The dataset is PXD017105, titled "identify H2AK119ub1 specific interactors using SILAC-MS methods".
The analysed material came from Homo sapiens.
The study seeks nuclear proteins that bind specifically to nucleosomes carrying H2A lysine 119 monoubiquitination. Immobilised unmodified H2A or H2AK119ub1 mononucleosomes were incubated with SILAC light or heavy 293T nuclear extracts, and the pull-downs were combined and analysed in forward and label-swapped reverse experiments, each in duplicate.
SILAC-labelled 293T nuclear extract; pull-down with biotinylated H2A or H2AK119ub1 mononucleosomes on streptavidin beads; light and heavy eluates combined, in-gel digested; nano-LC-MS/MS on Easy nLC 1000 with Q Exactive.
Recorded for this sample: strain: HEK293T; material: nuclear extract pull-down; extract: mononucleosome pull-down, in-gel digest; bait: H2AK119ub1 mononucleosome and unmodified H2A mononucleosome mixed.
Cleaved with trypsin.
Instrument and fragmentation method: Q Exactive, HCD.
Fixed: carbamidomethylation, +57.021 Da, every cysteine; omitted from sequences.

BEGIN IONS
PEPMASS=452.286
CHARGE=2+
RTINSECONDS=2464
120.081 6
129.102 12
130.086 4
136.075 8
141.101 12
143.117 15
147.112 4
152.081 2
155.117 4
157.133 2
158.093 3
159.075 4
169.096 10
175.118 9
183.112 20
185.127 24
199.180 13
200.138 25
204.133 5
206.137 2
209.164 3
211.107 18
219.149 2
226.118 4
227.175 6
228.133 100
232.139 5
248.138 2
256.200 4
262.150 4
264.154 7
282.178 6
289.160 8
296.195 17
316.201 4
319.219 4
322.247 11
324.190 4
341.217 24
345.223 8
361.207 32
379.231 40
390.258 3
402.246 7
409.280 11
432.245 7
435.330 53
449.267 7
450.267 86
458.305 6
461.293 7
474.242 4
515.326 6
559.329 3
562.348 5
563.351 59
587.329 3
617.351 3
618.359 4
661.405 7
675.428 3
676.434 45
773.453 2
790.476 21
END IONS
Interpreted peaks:
* 185.127 = y1 +R(+10.01)
* 282.178 = y2 +P
* 379.231 = y3 +P
* 450.267 = y4 +A
* 563.351 = y5 +I
* 676.434 = y6 +L
* 790.476 = y7 +N
* 228.133 = b2 +IN
* 341.217 = b3 +L
* 773.453 = y7-NH3
* 211.107 = b2-NH3
* 324.190 = b3-NH3
* 200.138 = a2
* 141.101 = int(AP-CO)
* 169.096 = int(AP)
* 199.180 = int(LI-CO)
* 227.175 = int(LI)
First choice: INLIAPPR(+10.01), confident, 99%
Elemental formula: C35[13C]6H72N8[15N]4O10; Calculated monoisotopic mass: 902.5577 Da; Explained intensity: 58%; Bond coverage: 7 of 7; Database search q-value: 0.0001; Protein match: Eukaryotic translation initiation factor 2 subunit 1 (EIF2S1, P05198); Protein positions: 227-234; Species: Homo sapiens; Neutral mass: 902.557 Da